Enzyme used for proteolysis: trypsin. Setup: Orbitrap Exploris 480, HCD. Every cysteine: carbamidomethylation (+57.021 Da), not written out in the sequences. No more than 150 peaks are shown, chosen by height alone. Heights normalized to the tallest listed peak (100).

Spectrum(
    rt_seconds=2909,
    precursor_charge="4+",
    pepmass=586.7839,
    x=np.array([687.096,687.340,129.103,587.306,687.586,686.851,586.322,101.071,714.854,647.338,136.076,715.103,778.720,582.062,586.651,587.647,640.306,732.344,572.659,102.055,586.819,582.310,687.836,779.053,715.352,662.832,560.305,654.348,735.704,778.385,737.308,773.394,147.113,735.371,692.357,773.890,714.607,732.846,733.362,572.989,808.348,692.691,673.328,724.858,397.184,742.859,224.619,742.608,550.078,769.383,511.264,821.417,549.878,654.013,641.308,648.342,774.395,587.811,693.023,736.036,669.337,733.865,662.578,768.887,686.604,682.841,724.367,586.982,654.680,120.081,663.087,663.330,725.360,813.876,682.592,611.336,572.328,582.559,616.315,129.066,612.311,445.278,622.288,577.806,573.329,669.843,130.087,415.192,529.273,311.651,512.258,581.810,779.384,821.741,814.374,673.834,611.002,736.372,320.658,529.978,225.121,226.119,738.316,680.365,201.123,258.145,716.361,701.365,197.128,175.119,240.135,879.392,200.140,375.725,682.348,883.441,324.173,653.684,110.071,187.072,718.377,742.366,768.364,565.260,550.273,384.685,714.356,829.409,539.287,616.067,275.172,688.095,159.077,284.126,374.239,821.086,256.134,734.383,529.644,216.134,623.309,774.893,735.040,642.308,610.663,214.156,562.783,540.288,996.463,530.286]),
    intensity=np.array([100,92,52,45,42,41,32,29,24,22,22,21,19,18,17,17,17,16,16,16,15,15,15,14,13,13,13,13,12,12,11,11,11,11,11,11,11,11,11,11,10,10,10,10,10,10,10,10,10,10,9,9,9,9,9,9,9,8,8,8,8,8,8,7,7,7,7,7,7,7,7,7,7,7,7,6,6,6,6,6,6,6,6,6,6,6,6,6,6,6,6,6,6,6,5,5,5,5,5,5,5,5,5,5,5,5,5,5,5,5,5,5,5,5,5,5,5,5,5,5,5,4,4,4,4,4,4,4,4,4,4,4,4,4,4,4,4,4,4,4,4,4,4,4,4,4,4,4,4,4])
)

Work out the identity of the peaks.
101.071: immonium Q, 129.103: y1-H2O, 130.087: y1-NH3, 136.076: immonium Y, 147.113: y1, 216.134: b2, 258.145: y2-NH3, 275.172: y2, 311.651: b6++, 324.173: y6++, 374.239: y3, 445.278: y4, 560.305: y5, 562.783: y10++, 565.260: b5, 612.311: y11++, 622.288: b6, 647.338: y6, 648.342: y6 M+1, 669.337: y12++, 669.843: y12++ M+1, 718.377: y7, 724.367: y13-H2O++, 724.858: y13-NH3++, 725.360: y13-NH3++ M+1, 732.344: b14++, 732.846: b14++ M+1, 733.362: y13++, 733.865: y13++ M+1, 737.308: b7, 738.316: b7 M+1, 768.887: y14++, 769.383: y14++ M+1, 808.348: b8, 813.876: b15++, 814.374: b15++ M+1, 879.392: b9, 996.463: y9

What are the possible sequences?
1. SKDYAGDAAQNVKDYASDAVQK 0.99